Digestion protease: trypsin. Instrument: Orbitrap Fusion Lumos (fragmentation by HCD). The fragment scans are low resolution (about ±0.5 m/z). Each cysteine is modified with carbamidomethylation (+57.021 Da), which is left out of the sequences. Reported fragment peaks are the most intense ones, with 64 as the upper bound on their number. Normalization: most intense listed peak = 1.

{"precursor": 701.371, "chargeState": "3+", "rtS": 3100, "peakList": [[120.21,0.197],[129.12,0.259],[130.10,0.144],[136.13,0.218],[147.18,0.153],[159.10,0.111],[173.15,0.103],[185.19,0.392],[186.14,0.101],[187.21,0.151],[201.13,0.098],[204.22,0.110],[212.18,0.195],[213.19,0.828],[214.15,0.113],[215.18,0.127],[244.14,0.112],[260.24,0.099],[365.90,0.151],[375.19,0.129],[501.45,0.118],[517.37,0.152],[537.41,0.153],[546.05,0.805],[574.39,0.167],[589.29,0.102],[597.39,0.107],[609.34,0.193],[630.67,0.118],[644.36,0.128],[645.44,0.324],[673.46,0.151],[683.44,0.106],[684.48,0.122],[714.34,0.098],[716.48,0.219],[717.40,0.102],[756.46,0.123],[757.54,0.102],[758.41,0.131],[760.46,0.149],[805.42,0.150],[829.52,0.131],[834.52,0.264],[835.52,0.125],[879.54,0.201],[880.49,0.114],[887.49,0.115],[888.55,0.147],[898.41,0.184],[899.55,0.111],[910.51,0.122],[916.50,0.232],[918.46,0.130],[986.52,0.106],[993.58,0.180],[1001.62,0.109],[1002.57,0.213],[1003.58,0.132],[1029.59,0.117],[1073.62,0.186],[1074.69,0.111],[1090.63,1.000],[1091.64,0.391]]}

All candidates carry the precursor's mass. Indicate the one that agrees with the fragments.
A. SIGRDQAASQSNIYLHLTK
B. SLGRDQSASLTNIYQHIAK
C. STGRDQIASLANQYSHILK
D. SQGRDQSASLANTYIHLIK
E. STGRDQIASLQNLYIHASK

C fits best. Matched b and y ions stand at 5 for A, 4 for B, 17 for C, 7 for D and 11 for E.

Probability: 99%
Ion assignments: 147.18: y1; 260.24: y2; 187.21: y3++; 597.39: y5; 760.46: y6; 888.55: y7; 1002.57: y8; 1073.62: y9; 537.41: y9++; 517.37: b5; 645.44: b6; 758.41: b7; 829.52: b8; 916.50: b9; 1029.59: b10; 129.12: y1-H2O; 136.13: Y immonium; 1003.58: y8 iso1; 1074.69: y9 iso1